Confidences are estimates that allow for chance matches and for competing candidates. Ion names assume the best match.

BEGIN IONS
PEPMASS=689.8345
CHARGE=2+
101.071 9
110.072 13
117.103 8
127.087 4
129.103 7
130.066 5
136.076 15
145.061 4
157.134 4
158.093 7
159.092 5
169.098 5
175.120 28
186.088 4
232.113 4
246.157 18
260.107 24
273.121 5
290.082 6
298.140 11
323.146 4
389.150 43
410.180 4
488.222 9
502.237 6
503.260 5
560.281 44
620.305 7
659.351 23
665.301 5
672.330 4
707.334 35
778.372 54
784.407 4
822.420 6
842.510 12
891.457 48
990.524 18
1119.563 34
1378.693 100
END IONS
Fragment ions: y1-NH3 = 158.093, y1 = 175.120, a2 = 232.113, b2 = 260.107, y2-NH3 = 273.121, int C(cam)E = 290.082, b3 = 389.150, b4 = 488.222, int C(cam)EVL = 502.237, y11++ = 560.281, y6 = 620.305, y7 = 707.334, y8 = 778.372, y9 = 891.457, y10 = 990.524, y11 = 1119.563
Likeliest peptide: VC(cam)EVLASTSAADR [0.99]
Modifications: carbamidomethylation on C2 | Molecular formula: C55H95N17O22S | Calculated mass: 1377.6558 Da | Precursor mass error: -1.0 ppm | Matched intensity: 57% | Backbone bonds with an ion: 7 of 12 | Precursor neutral mass: 1377.654 Da | Residues whose order the peaks leave open: V1-C2, T8-D12

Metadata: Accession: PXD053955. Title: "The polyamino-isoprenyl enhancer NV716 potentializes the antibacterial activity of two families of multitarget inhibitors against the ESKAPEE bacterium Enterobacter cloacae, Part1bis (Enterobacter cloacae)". The sample was taken from Enterobacter cloacae. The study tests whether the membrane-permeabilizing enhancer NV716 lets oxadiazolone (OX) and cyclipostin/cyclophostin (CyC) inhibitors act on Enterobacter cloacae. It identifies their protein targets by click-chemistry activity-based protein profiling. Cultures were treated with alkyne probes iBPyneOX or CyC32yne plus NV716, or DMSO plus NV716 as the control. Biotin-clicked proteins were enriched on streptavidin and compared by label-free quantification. Sample conditions: strain: ATCC 23355; material: cell lysate; extract: streptavidin enrichment of click-labelled proteins. Digestion of the proteins employed trypsin. The instrument in this experiment was Q Exactive Plus. The peak lists were processed by MaxQuant, which moves fragments of known charge to their 1+ m/z.